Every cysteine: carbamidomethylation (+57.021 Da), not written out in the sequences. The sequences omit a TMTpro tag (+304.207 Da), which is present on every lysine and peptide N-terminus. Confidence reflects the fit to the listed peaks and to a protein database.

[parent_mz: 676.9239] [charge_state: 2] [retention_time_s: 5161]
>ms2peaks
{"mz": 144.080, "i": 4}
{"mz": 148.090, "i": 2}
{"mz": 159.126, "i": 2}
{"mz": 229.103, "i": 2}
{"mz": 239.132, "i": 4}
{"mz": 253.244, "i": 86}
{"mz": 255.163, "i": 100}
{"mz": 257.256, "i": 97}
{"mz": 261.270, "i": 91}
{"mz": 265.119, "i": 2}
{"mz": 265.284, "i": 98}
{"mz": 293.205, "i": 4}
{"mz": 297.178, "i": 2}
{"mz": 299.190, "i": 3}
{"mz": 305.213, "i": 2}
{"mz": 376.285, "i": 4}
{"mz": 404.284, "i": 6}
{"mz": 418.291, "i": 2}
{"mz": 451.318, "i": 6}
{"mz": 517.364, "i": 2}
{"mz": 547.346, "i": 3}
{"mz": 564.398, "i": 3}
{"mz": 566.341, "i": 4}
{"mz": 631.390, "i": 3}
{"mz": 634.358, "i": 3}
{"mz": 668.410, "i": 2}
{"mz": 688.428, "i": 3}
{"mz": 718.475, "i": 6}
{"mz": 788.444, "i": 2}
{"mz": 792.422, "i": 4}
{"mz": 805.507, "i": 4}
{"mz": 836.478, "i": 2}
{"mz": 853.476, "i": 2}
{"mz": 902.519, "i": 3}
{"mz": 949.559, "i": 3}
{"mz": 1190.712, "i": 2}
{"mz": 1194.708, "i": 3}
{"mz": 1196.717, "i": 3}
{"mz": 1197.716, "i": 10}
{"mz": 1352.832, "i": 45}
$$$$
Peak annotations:
451.318 y1+ +K
566.341 y2+ +D
836.478 y5+ +NGV
949.559 y6+ +L
404.284 b1+ +V
517.364 b2+ +L
688.428 b4+ +NG
902.519 b6+ +VD
376.285 a1+
668.410 precursor-NH3++
1352.832 precursor+
305.213 cleaved tag
Peptide call: VLNGVDK, probable, 90%
PTMs: only the fixed ones
Molecular formula: C48[13C]14H107N11[15N]4O17
Intensity explained: 13%
Cleavages seen: 5 of 6
Neutral mass: 1351.833 Da

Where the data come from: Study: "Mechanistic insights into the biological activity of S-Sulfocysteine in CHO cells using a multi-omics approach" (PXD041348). Source organism: Cricetulus griseus. Recorded for this sample: run type: fraction series; strain: CHO-K1 GS; material: cells; extract: tryptic peptides, high pH reversed-phase fraction; fraction: fraction 3. enzyme=trypsin. Instrument: timsTOF Pro.